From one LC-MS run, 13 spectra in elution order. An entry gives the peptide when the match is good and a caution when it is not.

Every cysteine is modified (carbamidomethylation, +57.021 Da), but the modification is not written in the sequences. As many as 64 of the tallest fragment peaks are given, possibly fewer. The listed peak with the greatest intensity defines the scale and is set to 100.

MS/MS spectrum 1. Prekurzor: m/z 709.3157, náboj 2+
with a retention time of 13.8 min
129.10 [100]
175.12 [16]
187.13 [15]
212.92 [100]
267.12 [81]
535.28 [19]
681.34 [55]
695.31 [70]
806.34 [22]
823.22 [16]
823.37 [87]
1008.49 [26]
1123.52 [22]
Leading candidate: MYN[Deamidated]GKQCASTTR (90%)
Modified residues: deamidation on N3; Molecular formula: C56H92N18O21S2; Bonds covered: 6 of 11
Assigned peaks: 175.12: y1; 267.12: a2; 535.28: y5; 695.31: y6; 806.34: y7-NH3; 823.37: y7; 1008.49: y9; 1123.52: y10

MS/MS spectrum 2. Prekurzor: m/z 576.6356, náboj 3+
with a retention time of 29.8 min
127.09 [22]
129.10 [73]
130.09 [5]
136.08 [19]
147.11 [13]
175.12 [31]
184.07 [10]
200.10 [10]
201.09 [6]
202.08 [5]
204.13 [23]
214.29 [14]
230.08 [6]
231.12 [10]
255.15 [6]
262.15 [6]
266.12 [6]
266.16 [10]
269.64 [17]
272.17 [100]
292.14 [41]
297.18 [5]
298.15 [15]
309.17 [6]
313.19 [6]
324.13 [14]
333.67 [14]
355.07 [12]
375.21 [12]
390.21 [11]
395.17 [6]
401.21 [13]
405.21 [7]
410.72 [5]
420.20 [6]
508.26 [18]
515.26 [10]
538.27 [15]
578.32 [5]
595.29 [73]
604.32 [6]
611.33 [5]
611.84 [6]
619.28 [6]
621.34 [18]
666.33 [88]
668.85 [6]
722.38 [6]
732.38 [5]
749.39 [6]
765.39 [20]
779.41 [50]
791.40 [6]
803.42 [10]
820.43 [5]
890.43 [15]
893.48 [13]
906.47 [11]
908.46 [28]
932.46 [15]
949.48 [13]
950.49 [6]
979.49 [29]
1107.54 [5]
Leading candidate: [Carbamyl]-KHQALQAELAGHEPR (55%); else K[Carbamyl]HQALQAELAGHEPR (30%)
Assigned peaks, assuming the first: 175.12: y1; 200.10: int QA; 201.09: int AE; 255.15: y2-NH3; 266.12: int HQ; 269.64: y4++; 272.17: y2; 292.14: b2-NH3; 298.15: y5++; 309.17: b2; 313.19: int QAL; 324.13: int GHE; 333.67: y6++; 375.21: b6++; 390.21: y7++; 395.17: int AGHE; 401.21: y3; 410.72: b7++; 420.20: b3-NH3; 508.26: b4; 538.27: y4; 595.29: y5; 604.32: b5-NH3; 621.34: b5; 666.33: y6; 732.38: b6-NH3; 749.39: b6; 779.41: y7; 803.42: b7-NH3; 820.43: b7; 908.46: y8; 932.46: b8-NH3; 949.48: b8; 979.49: y9; 1107.54: y10

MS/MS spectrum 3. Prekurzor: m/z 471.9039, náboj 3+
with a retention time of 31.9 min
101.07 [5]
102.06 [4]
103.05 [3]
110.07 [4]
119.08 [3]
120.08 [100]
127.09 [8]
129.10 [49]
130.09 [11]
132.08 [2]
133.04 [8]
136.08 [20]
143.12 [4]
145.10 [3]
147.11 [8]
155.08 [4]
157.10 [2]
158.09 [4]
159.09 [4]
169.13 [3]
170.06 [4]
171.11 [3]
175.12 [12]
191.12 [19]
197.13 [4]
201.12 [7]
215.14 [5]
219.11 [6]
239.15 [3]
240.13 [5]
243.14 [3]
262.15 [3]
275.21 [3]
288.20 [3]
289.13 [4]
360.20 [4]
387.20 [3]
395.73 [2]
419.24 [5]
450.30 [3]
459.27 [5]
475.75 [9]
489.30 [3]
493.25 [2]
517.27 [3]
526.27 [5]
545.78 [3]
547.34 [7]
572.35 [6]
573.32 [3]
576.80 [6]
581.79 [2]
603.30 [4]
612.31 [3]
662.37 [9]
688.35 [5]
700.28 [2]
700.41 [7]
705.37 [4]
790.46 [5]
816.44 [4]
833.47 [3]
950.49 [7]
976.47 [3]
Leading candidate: no confident match

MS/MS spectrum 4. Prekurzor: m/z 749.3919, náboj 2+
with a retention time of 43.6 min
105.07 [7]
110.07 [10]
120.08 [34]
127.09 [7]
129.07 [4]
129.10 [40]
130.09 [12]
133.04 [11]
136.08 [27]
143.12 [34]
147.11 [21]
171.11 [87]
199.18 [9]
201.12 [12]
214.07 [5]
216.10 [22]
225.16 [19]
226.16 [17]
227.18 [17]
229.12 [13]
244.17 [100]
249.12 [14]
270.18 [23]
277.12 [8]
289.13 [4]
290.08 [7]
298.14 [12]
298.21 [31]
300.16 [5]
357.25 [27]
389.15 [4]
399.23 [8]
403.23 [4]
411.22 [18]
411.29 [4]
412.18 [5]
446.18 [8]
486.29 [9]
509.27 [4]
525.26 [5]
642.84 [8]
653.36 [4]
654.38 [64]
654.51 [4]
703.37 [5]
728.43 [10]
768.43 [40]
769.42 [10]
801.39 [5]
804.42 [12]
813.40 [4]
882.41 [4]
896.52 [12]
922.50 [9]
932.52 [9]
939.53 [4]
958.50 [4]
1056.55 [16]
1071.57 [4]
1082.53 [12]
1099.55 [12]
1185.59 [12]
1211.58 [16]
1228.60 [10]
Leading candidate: VAVECK[Carbamyl]NPAELPK (90%)
Modified residues: carbamylation on K6; Molecular formula: C64H108N18O21S; Bonds covered: 10 of 12
Assigned peaks: 129.10: y1-H2O; 130.09: y1-NH3; 133.04: imm. C(cam); 143.12: a2; 147.11: y1; 171.11: b2; 201.12: int VE-CO; 226.16: y2-H2O; 229.12: int VE; 244.17: y2; 270.18: b3; 290.08: int EC; 298.14: int PAE; 300.16: int AVE; 357.25: y3; 389.15: int VEC; 399.23: b4; 411.22: int PAEL; 412.18: int NPAE; 446.18: int CK[Carbamyl]N; 486.29: y4; 654.38: y6; 768.43: y7; 922.50: y8-NH3; 939.53: y8; 1082.53: y9-NH3; 1099.55: y9; 1211.58: y10-NH3; 1228.60: y10

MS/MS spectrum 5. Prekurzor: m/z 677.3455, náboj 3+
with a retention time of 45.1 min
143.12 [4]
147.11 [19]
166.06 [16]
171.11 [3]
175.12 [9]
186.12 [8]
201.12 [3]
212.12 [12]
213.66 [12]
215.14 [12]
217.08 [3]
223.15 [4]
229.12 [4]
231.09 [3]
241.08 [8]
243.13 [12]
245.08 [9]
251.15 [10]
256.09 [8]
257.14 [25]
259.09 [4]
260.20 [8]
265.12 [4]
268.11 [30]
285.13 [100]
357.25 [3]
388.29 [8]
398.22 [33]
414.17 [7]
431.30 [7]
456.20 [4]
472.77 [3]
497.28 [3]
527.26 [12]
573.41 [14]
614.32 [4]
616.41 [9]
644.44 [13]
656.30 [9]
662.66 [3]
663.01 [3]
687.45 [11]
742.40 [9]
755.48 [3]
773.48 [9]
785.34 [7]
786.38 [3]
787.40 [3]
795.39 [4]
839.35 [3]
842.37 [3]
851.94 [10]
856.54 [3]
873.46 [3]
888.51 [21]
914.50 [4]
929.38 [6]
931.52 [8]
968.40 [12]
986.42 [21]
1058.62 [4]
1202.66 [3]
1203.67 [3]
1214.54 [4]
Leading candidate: FHLEEEGSGLDEAGKK[Carbamyl]IK (25%); else FHLEEEGSGLDEAGK[Carbamyl]KIK (15%)
Assigned peaks, assuming the first: 143.12: int GL-CO; 147.11: y1; 171.11: int GL; 186.12: int GK; 201.12: int LD-CO; 215.14: int LE-CO; 217.08: int DE-CO; 223.15: int HL-CO; 229.12: int LD; 241.08: int EE-H2O; 243.13: int LE; 245.08: int DE; 251.15: int HL; 257.14: a2; 259.09: int EE; 260.20: y2; 285.13: b2; 398.22: b3; 431.30: y3; 456.20: b8-H2O++; 527.26: b4; 616.41: y5; 656.30: b5; 687.45: y6; 785.34: b6; 842.37: b7; 873.46: y16++; 914.50: y8-NH3; 929.38: b8; 931.52: y8; 968.40: b9-H2O; 986.42: b9; 1214.54: b11

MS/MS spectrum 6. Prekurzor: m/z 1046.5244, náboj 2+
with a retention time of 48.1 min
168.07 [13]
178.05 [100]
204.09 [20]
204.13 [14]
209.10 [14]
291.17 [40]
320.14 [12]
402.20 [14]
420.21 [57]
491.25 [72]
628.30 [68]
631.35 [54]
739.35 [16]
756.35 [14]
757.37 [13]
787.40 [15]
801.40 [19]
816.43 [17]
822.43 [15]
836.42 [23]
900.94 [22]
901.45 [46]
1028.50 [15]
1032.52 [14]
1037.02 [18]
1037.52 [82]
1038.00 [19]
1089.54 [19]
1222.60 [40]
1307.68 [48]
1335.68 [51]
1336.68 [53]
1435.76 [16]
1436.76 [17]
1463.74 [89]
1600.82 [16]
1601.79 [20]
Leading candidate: FVRVEGQWGYIQHAESGK with an M+1 precursor (99%)
Modified residues: none; Molecular formula: C95H139N27O27; Bonds covered: 11 of 17
Assigned peaks: 204.13: y2; 209.10: int HA; 291.17: y3; 402.20: y4-H2O; 420.21: y4; 491.25: y5; 628.30: y6; 631.35: b5; 739.35: y7-NH3; 756.35: y7; 816.43: b7; 836.42: b14++; 900.94: b15++; 1032.52: y9; 1037.02: parent-H2O++; 1037.52: parent-NH3++; 1089.54: y10; 1222.60: b10; 1335.68: b11; 1336.68: b11 13C; 1463.74: b12; 1600.82: b13

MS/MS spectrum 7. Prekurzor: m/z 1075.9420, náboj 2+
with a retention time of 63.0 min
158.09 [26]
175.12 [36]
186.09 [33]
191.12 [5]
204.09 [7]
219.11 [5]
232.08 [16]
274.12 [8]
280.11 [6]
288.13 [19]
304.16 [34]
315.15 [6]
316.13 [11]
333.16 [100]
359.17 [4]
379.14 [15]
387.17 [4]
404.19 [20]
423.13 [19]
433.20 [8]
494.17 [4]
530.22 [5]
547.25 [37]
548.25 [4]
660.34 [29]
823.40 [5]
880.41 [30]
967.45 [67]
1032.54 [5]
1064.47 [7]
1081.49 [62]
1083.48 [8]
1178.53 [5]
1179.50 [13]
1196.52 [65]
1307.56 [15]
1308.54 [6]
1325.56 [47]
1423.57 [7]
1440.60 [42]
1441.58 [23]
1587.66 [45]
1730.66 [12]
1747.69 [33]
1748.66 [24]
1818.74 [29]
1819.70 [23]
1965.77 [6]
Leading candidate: NAFACFDEN[Deamidated]NSGYINEER (95%)
Modified residues: deamidation on N9; Molecular formula: C90H127N25O35S; Bonds covered: 16 of 17
Assigned peaks: 158.09: a2; 175.12: y1; 186.09: b2; 191.12: int AF-CO; 219.11: int AF; 232.08: int AC; 304.16: y2; 315.15: b3-H2O; 316.13: b3-NH3; 333.16: b3; 379.14: int FAC; 387.17: b4-NH3; 404.19: b4; 423.13: int CFD; 433.20: y3; 494.17: int ACFD; 530.22: y4-NH3; 547.25: y4; 660.34: y5; 823.40: y6; 880.41: y7; 967.45: y8; 1064.47: y9-NH3; 1081.49: y9; 1178.53: y10-H2O; 1179.50: y10-NH3; 1196.52: y10; 1307.56: y11-H2O; 1308.54: y11-NH3; 1325.56: y11; 1423.57: y12-NH3; 1440.60: y12; 1587.66: y13; 1730.66: y14-NH3; 1747.69: y14; 1818.74: y15; 1965.77: y16

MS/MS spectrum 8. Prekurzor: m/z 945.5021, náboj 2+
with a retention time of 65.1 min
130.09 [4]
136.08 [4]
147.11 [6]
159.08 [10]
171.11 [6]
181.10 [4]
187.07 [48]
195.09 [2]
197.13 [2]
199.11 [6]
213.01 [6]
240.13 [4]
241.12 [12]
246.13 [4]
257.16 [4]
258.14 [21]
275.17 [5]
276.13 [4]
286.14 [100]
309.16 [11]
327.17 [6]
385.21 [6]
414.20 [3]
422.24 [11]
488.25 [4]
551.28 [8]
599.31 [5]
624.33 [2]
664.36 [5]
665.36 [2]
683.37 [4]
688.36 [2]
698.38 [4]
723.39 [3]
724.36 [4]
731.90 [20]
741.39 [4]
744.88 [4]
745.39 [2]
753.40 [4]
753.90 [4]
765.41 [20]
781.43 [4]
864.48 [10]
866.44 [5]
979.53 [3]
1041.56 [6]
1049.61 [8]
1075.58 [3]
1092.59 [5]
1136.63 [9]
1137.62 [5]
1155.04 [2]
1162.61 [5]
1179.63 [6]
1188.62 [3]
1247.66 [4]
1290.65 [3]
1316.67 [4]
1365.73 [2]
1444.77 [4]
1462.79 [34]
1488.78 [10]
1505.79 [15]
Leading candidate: none found

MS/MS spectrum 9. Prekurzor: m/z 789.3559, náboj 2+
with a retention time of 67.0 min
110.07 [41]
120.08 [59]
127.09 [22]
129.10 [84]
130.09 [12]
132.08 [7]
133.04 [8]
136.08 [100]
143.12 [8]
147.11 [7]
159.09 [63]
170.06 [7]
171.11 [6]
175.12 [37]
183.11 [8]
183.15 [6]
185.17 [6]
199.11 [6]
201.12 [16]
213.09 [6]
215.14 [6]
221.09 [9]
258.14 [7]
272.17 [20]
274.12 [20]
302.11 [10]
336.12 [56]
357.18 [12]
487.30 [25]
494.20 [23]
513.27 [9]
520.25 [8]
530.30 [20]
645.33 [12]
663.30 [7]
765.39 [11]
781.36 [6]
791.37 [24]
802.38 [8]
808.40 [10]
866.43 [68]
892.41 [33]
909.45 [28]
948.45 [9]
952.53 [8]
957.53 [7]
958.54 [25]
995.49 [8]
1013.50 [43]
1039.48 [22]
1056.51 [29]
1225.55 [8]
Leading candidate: YGDWFTYDK[Carbamyl]SPR (80%)
Assigned peaks: 120.08: imm. F; 136.08: imm. Y; 159.09: imm. W; 175.12: y1; 221.09: b2; 272.17: y2; 274.12: int DW-CO; 302.11: int DW; 336.12: b3; 513.27: y4-NH3; 520.25: y8-NH3++; 530.30: y4; 645.33: y5; 791.37: y6-NH3; 808.40: y6; 892.41: y7-NH3; 909.45: y7; 1039.48: y8-NH3; 1056.51: y8; 1225.55: y9-NH3

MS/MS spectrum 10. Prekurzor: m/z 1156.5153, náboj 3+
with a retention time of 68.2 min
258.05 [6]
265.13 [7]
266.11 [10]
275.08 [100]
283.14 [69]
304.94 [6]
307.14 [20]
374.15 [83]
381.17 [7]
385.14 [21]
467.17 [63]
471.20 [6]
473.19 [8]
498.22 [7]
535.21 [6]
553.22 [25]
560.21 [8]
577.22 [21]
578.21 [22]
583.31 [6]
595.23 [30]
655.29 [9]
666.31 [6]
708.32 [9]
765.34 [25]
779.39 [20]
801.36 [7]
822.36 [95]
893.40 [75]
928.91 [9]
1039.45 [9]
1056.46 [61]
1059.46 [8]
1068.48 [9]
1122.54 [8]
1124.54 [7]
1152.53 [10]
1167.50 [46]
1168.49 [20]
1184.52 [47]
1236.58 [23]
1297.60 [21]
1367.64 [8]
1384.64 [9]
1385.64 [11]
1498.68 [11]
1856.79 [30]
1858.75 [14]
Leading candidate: NCVPAPDGDLLSQQNPTCNSIQYAGGLQCCK with an M+2 precursor (80%); else NCVPAPDGDLLSQQN[Deamidated]PTCNSIQYAGGLQCCK with an M+1 precursor (15%)
Assigned peaks, assuming the first: 258.05: b2-NH3; 275.08: b2; 307.14: y2; 374.15: b3; 381.17: int PAPD; 385.14: int PDGD; 467.17: y3; 471.20: b4; 553.22: int PAPDGD; 560.21: int PTCNS; 577.22: y4-H2O; 578.21: y4-NH3; 595.23: y4; 708.32: y5; 765.34: y6; 822.36: y7; 893.40: y8; 928.91: y16++; 1039.45: b10; 1056.46: y9; 1124.54: a11; 1152.53: b11; 1167.50: y10-NH3; 1184.52: y10; 1297.60: y11; 1367.64: b13; 1384.64: y12; 1385.64: y12 13C; 1498.68: y13; 1856.79: y16

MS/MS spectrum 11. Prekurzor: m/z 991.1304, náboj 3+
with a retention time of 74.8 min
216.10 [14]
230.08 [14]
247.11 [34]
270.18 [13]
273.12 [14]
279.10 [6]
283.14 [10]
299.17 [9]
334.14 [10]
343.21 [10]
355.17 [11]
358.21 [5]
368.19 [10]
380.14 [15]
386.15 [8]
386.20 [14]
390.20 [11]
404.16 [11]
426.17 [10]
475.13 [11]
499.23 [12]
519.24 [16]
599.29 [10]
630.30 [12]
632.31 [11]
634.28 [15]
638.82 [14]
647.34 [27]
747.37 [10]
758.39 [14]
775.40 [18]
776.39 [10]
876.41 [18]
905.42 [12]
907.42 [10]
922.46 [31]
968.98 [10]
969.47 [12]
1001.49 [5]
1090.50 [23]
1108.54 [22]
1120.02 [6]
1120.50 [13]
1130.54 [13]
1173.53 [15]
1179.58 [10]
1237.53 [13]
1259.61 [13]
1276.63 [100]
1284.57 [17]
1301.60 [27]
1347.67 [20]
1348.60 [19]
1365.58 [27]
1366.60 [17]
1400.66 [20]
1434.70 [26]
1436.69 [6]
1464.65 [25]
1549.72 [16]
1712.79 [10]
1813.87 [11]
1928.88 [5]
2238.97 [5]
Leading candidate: VM[Oxidation]SQGLVFYDTYDSAPAWFQKENEK with an M+2 precursor (99%)
Modified residues: oxidation on M2; Molecular formula: C135H193N31O43S; Bonds covered: 18 of 24
Assigned peaks: 216.10: int SQ; 247.11: b2; 270.18: int GLV; 273.12: int SQG; 279.10: int YD; 299.17: int QGL; 334.14: b3; 368.19: int QKE-H2O; 380.14: int YDT; 386.20: int QKE; 390.20: y3; 426.17: int FYD; 519.24: y4; 630.30: y5-NH3; 632.31: b6; 638.82: y10++; 647.34: y5; 775.40: y6; 905.42: y7-NH3; 907.42: y15++; 922.46: y7; 1108.54: y8; 1120.02: y18++; 1179.58: y9; 1259.61: y10-NH3; 1276.63: y10; 1347.67: y11; 1434.70: y12; 1549.72: y13; 1712.79: y14; 1813.87: y15; 1928.88: y16; 2238.97: y18

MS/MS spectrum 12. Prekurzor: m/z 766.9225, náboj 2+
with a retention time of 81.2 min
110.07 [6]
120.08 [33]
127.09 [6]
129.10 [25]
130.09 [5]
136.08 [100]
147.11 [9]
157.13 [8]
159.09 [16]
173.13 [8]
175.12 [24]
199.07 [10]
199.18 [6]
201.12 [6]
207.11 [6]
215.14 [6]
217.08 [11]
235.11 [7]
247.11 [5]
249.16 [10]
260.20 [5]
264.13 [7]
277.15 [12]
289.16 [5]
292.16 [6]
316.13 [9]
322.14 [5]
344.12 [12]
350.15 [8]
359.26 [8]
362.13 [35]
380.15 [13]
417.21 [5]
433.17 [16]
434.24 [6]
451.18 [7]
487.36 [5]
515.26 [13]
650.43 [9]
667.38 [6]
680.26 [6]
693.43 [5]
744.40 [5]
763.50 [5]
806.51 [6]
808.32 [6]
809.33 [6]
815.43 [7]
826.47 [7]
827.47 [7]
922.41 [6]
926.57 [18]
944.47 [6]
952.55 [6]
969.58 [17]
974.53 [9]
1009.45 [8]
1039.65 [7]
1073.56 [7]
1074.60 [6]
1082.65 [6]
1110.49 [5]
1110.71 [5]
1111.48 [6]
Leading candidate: ESYAIYIYK[Carbamyl]VLK (60%)
Assigned peaks: 129.10: y1-H2O; 130.09: y1-NH3; 136.08: imm. Y; 147.11: y1; 199.07: b2-H2O; 217.08: b2; 260.20: y2; 322.14: int SYA; 359.26: y3; 362.13: b3-H2O; 380.15: b3; 433.17: b4-H2O; 434.24: int YK[Carbamyl]V; 451.18: b4; 693.43: y5; 806.51: y6; 952.55: y7-NH3; 969.58: y7; 1082.65: y8

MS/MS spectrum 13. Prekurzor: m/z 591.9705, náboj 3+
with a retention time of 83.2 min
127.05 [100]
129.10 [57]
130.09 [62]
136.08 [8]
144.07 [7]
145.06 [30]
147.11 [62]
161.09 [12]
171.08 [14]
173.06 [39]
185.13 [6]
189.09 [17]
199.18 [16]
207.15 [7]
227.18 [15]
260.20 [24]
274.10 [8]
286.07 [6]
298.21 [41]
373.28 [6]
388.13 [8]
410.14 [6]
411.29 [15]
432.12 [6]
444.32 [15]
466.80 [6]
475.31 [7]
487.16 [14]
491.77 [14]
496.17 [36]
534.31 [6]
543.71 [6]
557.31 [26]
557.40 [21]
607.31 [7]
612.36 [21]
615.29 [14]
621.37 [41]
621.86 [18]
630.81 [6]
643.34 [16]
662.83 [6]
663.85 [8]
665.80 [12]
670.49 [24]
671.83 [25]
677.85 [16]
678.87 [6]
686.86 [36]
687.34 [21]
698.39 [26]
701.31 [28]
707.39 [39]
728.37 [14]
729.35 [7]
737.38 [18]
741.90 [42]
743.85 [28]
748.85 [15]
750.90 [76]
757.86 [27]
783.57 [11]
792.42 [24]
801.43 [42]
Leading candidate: GDTSGDYEKLLLALIK plus a calcium ion in place of two protons (+37.947 Da), site not determined (90%)
Assigned peaks: 129.10: y1-H2O; 130.09: y1-NH3; 136.08: imm. Y; 145.06: a2; 147.11: y1; 161.09: int TS-CO; 171.08: int TS-H2O; 173.06: b2; 185.13: int LA; 189.09: int TS; 199.18: int LL-CO; 227.18: int LL; 260.20: y2; 274.10: b3; 298.21: int LLA; 373.28: y3; 444.32: y4; 487.16: b9-H2O++; 496.17: b9++; 543.71: b10-H2O++; 557.40: y5; 612.36: y10-H2O++; 665.80: b12++; 670.49: y6; 678.87: y11++; 698.39: y12-H2O++; 701.31: b13++; 707.39: y12++; 741.90: y13-H2O++; 748.85: b14-H2O++; 750.90: y13++; 757.86: b14++; 783.57: y7; 792.42: y14-H2O++; 801.43: y14++

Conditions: Sample origin: Dreissena polymorpha. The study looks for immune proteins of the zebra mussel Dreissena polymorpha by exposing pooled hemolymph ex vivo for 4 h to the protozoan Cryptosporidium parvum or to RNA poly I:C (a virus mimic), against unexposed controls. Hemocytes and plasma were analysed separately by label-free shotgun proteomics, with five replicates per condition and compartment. Protease: trypsin. Analysis was carried out on Q Exactive HF.